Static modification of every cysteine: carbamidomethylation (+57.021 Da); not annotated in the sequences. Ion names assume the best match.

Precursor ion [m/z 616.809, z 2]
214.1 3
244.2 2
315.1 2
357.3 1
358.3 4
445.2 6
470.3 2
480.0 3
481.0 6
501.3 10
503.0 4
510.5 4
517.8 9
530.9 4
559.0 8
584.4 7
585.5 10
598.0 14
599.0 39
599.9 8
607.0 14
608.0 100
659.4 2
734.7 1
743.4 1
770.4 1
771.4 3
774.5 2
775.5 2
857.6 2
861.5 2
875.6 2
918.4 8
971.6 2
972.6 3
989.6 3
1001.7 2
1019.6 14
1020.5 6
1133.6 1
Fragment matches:
- b2, 214.1
- y2, 244.2
- y3, 358.3
- y4, 445.2
- y10-H2O^2, 501.3
- y10^2, 510.5
- precursor-H2O^2, 608.0
- y6, 659.4
- b8-H2O, 770.4
- b8-NH3, 771.4
- y7, 774.5
- b9-H2O, 857.6
- y8, 861.5
- b9, 875.6
- y9, 918.4
- b10-H2O, 971.6
- b10-NH3, 972.6
- b10, 989.6
- y10-H2O, 1001.7
- y10, 1019.6
- y10 M+1, 1020.5
Match: VNTGSDTISNPK, 0.99
Formula: C50H85N15O21 | Calculated monoisotopic mass: 1231.6044 Da | Intensity explained: 57% | Bonds covered: 8 of 11 | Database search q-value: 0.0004 | Neutral mass: 1231.603 Da | Residues the ladder does not order: V1-N2, T7-I8, P11-K12

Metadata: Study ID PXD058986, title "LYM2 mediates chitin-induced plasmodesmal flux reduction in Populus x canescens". This sample is of Populus tremula x Populus alba origin. Recorded for this sample: strain: INRA 717-1B4; material: leaf; extract: chitin bead affinity pull-down, SDS-PAGE gel slice in-gel tryptic digest. Protease used: trypsin. Measured on LTQ Orbitrap Velos. Fragments were measured at unit resolution, so match them within 0.5 m/z.